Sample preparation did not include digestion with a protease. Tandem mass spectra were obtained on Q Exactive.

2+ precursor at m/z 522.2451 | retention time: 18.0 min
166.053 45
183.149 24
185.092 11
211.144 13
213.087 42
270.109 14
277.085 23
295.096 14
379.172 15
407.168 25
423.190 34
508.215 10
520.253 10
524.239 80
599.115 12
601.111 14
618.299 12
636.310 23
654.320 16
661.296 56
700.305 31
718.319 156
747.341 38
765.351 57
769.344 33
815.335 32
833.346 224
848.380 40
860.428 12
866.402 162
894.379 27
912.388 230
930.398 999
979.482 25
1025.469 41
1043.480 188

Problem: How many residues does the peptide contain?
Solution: The peptide is 9 residues long.

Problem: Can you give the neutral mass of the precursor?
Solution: That works out to 1042.476 Da: (m/z − 1.00728) × 2.

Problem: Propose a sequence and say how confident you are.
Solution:
1) IPDGHTKEM[Oxidation], probability 0.99

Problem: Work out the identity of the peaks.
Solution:
166.053 → y1
183.149 → a2
185.092 → PD-CO internal
211.144 → b2
213.087 → PD internal
270.109 → PDG internal
277.085 → y2-H2O
295.096 → y2
407.168 → PDGH internal
423.190 → y3
508.215 → PDGHT internal
520.253 → b5
524.239 → y4
636.310 → PDGHTK internal
654.320 → y6-CH4SO
661.296 → y5
700.305 → y6-H2O
718.319 → y6
769.344 → y7-CH4SO
815.335 → y7-H2O
833.346 → y7
860.428 → b8-H2O
866.402 → y8-CH4SO
912.388 → y8-H2O
930.398 → y8
1043.480 → precursor

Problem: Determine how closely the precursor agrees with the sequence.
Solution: That is an error of +0.3 ppm, since the calculated m/z is 522.2449.